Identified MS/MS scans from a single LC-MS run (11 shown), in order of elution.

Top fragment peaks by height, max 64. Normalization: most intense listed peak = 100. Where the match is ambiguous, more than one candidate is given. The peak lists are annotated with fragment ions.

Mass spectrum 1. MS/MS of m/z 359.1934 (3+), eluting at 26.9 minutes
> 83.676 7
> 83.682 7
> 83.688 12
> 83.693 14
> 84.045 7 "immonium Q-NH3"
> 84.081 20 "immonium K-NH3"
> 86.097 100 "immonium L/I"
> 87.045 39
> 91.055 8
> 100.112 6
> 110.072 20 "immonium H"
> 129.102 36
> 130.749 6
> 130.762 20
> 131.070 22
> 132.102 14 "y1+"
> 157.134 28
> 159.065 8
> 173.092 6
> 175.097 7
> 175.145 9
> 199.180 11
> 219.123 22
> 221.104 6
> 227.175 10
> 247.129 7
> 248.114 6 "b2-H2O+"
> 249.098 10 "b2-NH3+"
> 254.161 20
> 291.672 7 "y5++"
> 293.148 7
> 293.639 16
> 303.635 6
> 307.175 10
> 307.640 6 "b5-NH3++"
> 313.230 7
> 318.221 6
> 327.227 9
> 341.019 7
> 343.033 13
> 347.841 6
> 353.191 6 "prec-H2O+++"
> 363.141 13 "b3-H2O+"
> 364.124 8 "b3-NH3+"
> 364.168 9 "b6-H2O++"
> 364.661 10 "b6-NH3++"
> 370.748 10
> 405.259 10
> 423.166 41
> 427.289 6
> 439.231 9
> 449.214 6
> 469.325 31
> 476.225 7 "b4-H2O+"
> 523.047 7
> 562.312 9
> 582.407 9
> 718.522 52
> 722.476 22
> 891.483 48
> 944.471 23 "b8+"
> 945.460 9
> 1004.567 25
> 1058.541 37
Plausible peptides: {"QHDIHNAKL": "90%"}
Bonds covered: 2 of 8 | Taxon: Homo sapiens | Precursor neutral mass: 1074.558 Da | Order taken from the database: Q1-I4, H5-K8

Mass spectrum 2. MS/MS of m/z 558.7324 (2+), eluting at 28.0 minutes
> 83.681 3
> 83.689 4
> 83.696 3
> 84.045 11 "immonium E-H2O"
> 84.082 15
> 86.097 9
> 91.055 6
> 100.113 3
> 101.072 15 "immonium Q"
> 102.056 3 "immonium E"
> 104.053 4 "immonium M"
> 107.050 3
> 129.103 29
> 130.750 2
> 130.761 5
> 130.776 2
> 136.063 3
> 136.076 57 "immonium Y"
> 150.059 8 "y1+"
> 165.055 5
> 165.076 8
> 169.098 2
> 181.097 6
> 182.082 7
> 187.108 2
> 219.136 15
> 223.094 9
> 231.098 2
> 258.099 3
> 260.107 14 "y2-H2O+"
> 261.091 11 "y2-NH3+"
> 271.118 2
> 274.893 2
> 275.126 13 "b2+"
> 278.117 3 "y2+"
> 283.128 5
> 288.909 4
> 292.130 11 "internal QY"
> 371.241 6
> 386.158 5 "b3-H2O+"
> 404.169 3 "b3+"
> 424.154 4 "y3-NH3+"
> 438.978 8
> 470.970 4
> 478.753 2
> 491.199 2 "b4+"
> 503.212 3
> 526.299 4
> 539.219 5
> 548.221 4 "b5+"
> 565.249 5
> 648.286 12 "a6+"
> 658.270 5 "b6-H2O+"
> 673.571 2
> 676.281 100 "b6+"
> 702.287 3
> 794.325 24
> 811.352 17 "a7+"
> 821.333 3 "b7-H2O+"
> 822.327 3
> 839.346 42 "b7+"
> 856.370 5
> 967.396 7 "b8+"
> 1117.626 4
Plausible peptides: {"HHESGQYQM": "99%"}
Bonds covered: 7 of 8 | Taxon: Homo sapiens | Precursor neutral mass: 1115.450 Da | Order taken from the database: none

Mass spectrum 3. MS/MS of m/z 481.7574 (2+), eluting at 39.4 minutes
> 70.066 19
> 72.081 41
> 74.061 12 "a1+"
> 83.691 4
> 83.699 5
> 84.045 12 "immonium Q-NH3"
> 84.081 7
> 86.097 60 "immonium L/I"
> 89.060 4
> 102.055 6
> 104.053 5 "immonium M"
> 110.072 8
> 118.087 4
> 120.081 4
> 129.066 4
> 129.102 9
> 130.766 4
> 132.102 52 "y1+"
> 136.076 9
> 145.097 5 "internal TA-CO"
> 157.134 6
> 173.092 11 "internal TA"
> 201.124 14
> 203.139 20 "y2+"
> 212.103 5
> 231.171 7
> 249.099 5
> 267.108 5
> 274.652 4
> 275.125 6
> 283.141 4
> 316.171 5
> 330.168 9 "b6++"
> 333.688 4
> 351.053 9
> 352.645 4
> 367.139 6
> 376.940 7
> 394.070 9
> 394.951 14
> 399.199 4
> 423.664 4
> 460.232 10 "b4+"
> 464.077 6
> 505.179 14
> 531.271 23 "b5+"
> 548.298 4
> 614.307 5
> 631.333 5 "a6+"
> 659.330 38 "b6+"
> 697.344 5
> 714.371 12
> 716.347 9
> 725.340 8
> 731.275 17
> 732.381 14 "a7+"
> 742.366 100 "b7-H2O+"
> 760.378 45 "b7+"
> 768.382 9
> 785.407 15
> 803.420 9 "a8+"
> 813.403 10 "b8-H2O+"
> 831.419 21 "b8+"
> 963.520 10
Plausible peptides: {"TRAMAQTAI": "99%"}
Bonds covered: 5 of 8 | Taxon: Homo sapiens | Precursor neutral mass: 961.500 Da | Order taken from the database: T1-M4

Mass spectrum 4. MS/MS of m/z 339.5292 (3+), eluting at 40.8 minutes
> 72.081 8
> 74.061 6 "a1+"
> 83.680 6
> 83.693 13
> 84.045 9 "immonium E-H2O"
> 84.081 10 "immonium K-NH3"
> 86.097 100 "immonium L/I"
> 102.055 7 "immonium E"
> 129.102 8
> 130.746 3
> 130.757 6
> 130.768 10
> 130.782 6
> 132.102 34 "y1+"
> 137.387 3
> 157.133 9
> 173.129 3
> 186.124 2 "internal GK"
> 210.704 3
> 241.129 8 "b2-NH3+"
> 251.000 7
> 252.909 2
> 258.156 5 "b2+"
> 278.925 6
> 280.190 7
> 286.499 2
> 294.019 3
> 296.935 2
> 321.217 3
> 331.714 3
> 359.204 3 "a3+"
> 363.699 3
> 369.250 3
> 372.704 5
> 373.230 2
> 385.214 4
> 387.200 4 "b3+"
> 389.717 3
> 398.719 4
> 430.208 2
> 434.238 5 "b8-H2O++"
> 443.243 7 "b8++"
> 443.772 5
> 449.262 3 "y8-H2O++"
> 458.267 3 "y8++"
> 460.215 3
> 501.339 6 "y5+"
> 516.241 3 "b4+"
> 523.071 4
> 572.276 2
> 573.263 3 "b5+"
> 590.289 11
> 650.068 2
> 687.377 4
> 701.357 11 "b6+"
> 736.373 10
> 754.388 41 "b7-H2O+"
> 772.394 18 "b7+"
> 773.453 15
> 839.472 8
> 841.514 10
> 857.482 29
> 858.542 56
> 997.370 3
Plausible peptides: {"TREEGKALL": "99%"}
Bonds covered: 8 of 8 | Taxon: Homo sapiens | Precursor neutral mass: 1015.566 Da | Order taken from the database: none

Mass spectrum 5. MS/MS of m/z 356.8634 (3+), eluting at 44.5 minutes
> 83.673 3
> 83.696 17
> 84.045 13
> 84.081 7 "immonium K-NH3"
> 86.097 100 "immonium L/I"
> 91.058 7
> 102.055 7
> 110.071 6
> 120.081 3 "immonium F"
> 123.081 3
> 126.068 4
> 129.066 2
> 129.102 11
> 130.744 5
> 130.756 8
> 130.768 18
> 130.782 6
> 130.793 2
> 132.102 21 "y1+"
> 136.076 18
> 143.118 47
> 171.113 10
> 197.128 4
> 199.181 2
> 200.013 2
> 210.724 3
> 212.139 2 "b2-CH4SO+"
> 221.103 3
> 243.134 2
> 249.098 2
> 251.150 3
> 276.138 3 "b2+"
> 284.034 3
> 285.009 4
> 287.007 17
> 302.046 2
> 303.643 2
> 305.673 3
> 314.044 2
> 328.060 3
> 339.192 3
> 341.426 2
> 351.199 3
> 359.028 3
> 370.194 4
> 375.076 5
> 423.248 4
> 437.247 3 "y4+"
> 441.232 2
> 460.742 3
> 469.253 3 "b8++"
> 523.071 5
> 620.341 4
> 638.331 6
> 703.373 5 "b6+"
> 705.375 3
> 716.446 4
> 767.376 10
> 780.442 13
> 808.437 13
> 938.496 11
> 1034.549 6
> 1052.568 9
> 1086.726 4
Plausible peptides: {"KM(+15.99)LKDAFSL": "90%"}
Bonds covered: 4 of 8 | Taxon: Homo sapiens | Precursor neutral mass: 1067.568 Da | Order taken from the database: K1-M2, L3-D5, F7-S8

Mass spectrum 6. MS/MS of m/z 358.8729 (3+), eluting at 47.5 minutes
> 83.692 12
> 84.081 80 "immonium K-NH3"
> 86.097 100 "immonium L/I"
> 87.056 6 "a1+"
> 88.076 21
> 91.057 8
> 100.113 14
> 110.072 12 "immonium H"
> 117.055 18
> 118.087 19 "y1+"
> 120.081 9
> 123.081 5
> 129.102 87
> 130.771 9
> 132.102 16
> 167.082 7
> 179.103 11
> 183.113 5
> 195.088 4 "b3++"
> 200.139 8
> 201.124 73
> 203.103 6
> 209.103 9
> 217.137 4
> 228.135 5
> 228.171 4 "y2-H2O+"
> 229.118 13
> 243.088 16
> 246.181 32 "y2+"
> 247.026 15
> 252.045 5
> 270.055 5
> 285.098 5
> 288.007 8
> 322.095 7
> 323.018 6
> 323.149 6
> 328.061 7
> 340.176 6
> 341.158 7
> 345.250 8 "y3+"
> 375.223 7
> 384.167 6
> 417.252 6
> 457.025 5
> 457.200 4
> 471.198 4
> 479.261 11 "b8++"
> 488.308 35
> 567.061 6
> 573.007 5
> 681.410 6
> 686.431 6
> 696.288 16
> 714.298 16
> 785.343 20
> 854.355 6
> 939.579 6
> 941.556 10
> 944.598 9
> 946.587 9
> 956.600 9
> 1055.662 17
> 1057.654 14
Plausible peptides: {"NHHDLLVKV": "95%"}
Bonds covered: 4 of 8 | Taxon: Homo sapiens | Precursor neutral mass: 1073.597 Da | Order taken from the database: N1-H3, D4-L6

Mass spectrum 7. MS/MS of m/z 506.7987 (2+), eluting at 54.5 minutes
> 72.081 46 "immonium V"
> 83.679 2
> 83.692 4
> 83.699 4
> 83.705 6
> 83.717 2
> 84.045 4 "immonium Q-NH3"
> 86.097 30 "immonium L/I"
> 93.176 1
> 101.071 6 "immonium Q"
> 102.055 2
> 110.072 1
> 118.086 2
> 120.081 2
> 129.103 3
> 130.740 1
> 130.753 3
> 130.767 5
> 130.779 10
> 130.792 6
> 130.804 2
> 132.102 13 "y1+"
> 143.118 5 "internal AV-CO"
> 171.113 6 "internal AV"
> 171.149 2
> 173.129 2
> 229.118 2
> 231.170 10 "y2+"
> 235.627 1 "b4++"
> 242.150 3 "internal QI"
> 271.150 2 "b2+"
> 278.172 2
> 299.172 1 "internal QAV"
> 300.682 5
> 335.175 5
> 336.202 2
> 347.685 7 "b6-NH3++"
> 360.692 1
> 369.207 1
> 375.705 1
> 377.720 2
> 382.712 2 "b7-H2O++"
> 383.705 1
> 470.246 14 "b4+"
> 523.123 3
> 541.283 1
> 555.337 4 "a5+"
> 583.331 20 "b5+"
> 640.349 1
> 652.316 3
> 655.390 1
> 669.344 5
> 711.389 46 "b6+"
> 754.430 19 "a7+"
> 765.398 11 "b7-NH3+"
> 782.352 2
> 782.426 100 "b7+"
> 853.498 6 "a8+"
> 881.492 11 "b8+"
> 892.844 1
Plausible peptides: {"NRAQIQAVI": "99%"}
Bonds covered: 6 of 8 | Precursor neutral mass: 1011.583 Da | Order taken from the database: N1-R2, A3-Q4

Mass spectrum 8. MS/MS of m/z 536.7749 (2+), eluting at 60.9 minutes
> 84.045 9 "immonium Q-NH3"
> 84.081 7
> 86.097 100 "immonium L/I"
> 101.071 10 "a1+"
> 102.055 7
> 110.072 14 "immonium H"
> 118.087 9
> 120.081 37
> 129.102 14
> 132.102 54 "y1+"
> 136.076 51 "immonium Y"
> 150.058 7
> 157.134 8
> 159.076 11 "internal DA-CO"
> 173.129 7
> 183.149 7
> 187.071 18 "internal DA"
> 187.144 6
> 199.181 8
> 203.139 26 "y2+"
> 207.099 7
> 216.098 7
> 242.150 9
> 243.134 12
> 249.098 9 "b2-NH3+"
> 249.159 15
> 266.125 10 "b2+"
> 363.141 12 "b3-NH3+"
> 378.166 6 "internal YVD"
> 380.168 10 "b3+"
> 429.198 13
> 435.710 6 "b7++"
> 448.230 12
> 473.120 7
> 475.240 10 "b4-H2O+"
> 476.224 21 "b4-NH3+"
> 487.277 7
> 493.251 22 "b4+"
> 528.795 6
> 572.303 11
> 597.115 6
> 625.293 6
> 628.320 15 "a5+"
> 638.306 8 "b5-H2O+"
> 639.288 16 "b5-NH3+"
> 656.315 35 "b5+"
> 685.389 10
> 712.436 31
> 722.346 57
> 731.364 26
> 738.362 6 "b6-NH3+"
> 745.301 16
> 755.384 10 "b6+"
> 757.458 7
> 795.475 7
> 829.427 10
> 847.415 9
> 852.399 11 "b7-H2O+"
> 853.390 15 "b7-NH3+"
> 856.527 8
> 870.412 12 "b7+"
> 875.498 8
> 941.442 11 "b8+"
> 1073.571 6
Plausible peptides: {"QHNIYVDAL": "99%"}
Bonds covered: 7 of 8 | Taxon: Homo sapiens | Precursor neutral mass: 1071.535 Da | Order taken from the database: Q1-H2

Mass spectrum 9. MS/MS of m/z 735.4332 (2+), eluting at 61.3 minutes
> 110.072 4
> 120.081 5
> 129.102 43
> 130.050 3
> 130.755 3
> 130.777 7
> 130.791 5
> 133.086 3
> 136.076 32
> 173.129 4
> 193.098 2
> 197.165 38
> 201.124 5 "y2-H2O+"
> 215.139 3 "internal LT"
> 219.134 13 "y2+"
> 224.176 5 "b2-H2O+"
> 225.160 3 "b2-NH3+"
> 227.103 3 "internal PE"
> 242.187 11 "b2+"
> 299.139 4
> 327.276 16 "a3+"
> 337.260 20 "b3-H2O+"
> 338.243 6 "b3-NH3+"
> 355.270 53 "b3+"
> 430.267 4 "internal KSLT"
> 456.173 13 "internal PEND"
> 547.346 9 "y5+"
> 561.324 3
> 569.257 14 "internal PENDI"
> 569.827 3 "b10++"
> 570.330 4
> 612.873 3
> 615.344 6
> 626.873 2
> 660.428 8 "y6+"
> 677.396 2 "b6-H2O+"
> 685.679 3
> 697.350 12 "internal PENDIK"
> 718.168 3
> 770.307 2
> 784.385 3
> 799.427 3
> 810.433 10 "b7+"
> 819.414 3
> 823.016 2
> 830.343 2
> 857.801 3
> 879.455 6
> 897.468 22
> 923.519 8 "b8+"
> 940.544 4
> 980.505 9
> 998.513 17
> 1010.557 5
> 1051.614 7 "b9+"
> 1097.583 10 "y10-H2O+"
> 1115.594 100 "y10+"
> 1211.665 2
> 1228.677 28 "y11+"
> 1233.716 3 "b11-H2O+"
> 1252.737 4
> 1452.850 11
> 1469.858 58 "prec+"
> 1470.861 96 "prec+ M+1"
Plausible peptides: {"KIIPENDIKSLTV": "99%"}
Bonds covered: 7 of 12 | Taxon: Homo sapiens | Precursor neutral mass: 1468.852 Da | Order taken from the database: K1-I2, P4-D7, T12-V13

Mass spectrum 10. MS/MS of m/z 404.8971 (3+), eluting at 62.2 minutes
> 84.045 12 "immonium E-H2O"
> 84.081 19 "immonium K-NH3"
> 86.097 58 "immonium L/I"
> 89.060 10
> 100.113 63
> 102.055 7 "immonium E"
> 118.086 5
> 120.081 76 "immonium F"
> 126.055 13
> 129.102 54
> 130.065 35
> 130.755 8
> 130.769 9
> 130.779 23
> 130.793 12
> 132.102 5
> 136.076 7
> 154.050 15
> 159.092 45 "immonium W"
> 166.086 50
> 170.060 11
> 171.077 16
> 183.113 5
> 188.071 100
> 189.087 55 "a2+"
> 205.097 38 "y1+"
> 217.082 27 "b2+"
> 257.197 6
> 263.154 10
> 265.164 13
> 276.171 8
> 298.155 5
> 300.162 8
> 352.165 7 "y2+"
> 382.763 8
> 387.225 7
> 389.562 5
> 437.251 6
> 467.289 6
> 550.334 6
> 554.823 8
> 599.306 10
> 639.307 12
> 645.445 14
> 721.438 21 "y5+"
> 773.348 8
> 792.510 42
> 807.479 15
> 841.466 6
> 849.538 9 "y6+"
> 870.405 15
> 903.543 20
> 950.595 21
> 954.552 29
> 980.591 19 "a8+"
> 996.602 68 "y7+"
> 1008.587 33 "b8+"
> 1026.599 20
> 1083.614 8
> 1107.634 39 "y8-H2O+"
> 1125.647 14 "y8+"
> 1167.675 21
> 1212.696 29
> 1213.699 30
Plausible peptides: {"SEFKKKLFW": "99%"}
Bonds covered: 6 of 8 | Taxon: Homo sapiens | Precursor neutral mass: 1211.669 Da | Order taken from the database: K5-L7

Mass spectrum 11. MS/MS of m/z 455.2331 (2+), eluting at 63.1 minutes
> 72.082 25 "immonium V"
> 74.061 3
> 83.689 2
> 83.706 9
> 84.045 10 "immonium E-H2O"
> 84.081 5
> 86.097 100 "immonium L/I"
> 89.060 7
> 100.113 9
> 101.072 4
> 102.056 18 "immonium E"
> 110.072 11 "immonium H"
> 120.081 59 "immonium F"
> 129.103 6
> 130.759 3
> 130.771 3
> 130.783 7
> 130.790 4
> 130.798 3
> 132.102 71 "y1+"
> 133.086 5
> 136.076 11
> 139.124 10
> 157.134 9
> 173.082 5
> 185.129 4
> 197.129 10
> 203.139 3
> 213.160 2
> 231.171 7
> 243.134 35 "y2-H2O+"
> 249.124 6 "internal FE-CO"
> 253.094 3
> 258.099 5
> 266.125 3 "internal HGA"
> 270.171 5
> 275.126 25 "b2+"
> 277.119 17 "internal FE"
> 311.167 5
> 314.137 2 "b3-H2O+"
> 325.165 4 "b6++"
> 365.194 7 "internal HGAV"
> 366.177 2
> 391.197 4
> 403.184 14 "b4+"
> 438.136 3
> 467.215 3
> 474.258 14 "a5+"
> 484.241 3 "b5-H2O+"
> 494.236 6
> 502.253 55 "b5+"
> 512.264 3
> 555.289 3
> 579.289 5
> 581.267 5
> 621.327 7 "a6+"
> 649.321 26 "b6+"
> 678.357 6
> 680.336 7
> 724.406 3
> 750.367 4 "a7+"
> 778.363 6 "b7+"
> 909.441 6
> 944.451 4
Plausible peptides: {"HHGAVFEL": "99%"}
Bonds covered: 5 of 7 | Taxon: Homo sapiens | Precursor neutral mass: 908.452 Da | Order taken from the database: G3-A4

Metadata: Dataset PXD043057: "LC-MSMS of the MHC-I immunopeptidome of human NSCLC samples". Sample from Homo sapiens. Frozen tumor tissue homogenized in CHAPS lysis buffer; MHC I complexes immunoprecipitated with W6/32 antibody beads, acid-eluted, peptides desalted on C18 stage tips; label-free nanoLC-MS/MS (C18, positive mode) on Q Exactive HF or Orbitrap Exploris 480. Sample conditions: material: lung tumor tissue; clinical group: non-small cell lung carcinoma; extract: MHC class I immunoprecipitation (W6/32), eluted peptides. Keep in mind that nobody digested this sample with a protease before measuring it.